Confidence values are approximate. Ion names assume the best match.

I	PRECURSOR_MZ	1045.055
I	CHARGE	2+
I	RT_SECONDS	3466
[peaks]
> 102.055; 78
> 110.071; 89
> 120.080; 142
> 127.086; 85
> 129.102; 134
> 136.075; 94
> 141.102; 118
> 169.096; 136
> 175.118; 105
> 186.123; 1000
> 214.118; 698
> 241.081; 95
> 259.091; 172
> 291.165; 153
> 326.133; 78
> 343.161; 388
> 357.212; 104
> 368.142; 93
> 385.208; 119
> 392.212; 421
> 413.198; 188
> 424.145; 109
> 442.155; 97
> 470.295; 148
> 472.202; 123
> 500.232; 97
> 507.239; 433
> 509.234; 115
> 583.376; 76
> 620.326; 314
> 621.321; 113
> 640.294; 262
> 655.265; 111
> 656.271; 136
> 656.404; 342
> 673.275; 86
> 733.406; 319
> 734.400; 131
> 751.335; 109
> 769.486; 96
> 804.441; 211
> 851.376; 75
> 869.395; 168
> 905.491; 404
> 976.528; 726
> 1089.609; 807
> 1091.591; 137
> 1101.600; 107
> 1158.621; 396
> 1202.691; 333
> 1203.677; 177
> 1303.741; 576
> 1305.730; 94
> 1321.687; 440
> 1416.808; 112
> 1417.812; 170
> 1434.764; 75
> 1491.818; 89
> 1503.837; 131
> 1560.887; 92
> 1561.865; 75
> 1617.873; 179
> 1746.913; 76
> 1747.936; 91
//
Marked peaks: none made
Rank 1: unidentified
Neutral mass: 2088.095 Da

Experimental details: Enzyme used for proteolysis: trypsin. Spectra were acquired on Q Exactive HF-X.